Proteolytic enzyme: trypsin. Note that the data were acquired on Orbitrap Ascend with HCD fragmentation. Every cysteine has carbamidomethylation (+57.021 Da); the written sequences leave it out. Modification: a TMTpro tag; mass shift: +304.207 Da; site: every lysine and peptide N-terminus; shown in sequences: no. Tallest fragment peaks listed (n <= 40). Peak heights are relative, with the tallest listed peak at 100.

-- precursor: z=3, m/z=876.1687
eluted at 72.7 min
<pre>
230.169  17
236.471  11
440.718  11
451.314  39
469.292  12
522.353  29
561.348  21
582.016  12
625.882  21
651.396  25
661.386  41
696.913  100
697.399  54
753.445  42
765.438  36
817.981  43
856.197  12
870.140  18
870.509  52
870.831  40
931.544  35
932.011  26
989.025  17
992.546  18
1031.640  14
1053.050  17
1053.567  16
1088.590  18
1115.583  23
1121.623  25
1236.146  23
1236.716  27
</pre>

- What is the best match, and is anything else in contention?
  * KAEALEAAIENLNEAK (firm, 99%)

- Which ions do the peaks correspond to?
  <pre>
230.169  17 unassigned
236.471  11 unassigned
440.718  11 unassigned
451.314  39 y1
469.292  12 b3²⁺
522.353  29 y2
561.348  21 b5²⁺
582.016  12 unassigned
625.882  21 b6²⁺
651.396  25 y3
661.386  41 b7²⁺
696.913  100 b8²⁺
697.399  54 unassigned
753.445  42 b9²⁺
765.438  36 y4
817.981  43 b10²⁺
856.197  12 unassigned
870.140  18 unassigned
870.509  52 precursor-NH3³⁺
870.831  40 unassigned
931.544  35 b12²⁺
932.011  26 unassigned
989.025  17 unassigned
992.546  18 y6
1031.640  14 unassigned
1053.050  17 unassigned
1053.567  16 unassigned
1088.590  18 b15²⁺
1115.583  23 unassigned
1121.623  25 y7
1236.146  23 unassigned
1236.716  27 unassigned
</pre>

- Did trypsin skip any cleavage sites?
  Yes, 1; the enzyme did not cut after K1.

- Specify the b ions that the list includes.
  b3, b5, b6, b7, b8, b9, b10, b12 and b15.

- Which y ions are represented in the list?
  y1, y2, y3, y4, y6 and y7.